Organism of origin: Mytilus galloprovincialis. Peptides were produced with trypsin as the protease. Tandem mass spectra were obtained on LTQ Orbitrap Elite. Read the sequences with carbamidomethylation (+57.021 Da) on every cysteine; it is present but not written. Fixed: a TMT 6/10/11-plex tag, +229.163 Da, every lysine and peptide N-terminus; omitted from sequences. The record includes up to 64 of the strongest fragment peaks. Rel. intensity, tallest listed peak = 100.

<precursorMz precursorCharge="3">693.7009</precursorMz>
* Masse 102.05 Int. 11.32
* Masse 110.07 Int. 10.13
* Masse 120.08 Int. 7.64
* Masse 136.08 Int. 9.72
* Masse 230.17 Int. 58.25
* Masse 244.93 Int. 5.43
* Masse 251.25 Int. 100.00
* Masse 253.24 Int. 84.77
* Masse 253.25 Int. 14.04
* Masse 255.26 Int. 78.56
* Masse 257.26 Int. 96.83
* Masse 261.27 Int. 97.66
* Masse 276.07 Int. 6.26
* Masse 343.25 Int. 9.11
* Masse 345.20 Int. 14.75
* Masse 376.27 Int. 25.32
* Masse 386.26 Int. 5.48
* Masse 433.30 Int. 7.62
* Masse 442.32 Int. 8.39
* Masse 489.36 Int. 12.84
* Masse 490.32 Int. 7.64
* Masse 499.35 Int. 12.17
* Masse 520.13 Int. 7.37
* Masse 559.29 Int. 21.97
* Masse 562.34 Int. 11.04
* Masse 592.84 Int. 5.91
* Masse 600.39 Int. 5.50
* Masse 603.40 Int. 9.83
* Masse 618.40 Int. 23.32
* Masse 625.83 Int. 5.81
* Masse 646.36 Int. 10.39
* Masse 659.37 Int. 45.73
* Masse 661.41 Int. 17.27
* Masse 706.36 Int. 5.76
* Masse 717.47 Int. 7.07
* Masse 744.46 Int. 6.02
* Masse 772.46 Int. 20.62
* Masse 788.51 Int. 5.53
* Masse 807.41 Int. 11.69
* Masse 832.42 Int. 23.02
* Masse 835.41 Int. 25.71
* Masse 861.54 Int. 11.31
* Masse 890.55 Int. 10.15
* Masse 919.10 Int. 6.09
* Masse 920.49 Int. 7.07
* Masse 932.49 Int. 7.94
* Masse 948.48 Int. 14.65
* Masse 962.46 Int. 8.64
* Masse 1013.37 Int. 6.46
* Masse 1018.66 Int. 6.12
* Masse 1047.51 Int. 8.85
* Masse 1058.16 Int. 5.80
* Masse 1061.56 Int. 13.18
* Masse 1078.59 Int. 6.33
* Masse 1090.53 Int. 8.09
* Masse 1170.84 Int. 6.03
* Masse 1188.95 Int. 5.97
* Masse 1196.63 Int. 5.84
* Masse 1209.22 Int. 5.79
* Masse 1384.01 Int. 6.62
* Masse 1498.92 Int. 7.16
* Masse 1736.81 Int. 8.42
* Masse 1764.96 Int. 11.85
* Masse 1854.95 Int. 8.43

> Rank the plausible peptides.
IVGCLCDEDAVEIK (firm)

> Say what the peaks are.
{"Imm-E": 102.05, "tag ion": 230.17, "b1": 343.25, "y1": 376.27, "b2": 442.32, "y2": 489.36, "b3": 499.35, "y3-H2O": 600.39, "y3": 618.40, "b4": 659.37, "y4": 717.47, "a5": 744.46, "b5": 772.46, "y5": 788.51, "b6": 932.49, "b7": 1047.51}
Likely also present: DVDFELIKVEGK (3+), giving y2 433.30, b3 559.29, y3 562.34, y4 661.41, b4 706.36, b6 948.48, y5 1018.66